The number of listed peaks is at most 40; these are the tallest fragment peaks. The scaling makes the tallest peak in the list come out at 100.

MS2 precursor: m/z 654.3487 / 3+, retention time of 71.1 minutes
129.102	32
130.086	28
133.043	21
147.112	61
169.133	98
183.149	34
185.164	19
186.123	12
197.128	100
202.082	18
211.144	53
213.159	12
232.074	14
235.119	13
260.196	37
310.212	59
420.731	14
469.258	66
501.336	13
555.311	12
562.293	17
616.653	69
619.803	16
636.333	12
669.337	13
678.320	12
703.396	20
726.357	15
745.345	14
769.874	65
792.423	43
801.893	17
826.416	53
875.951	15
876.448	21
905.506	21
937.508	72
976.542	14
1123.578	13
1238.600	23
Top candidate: IPVISNVDGEPHSDAAVIK
Certainty: 99%
Modified residues: none
Elemental formula: C86H141N23O29
Precursor mass error: -1.2 ppm
Bonds covered: 15 of 18
Fragment assignments: 147.112 -> y1 | 260.196 -> y2 | 501.336 -> y5 | 703.396 -> y7 | 420.731 -> y8^2+ | 937.508 -> y9 | 469.258 -> y9^2+ | 1123.578 -> y11 | 562.293 -> y11^2+ | 1238.600 -> y12 | 619.803 -> y12^2+ | 669.337 -> y13^2+ | 726.357 -> y14^2+ | 769.874 -> y15^2+ | 826.416 -> y16^2+ | 875.951 -> y17^2+ | 616.653 -> y18^3+ | 211.144 -> b2 | 310.212 -> b3 | 801.893 -> b16^2+ | 129.102 -> y1-18 | 130.086 -> y1-17 | 183.149 -> a2 | 169.133 -> int. PV-28 | 185.164 -> int. VI-28 | 197.128 -> int. PV | 202.082 -> int. SN | 213.159 -> int. VI | 235.119 -> int. PH | 876.448 -> y17^2+ isotope
Another precursor seems to contribute: TAC(cam)AIGVVQDFK (2+), giving 636.333 -> y5 | 792.423 -> y7 | 905.506 -> y8 | 976.542 -> y9

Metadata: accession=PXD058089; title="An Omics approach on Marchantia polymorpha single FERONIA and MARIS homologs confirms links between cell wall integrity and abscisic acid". Sampled organism(s): Marchantia polymorpha. Conditions of this sample: run type: fraction series; material: thallus with rhizoids; pooled conditions: Tak-1, Tak-2, Mpfer-1, Mpmri-1; extract: strong cation exchange fractionation; fraction: SCX fraction 5. Proteins were proteolysed with trypsin. For these measurements the instrument was Q Exactive Plus and fragmentation was done by HCD.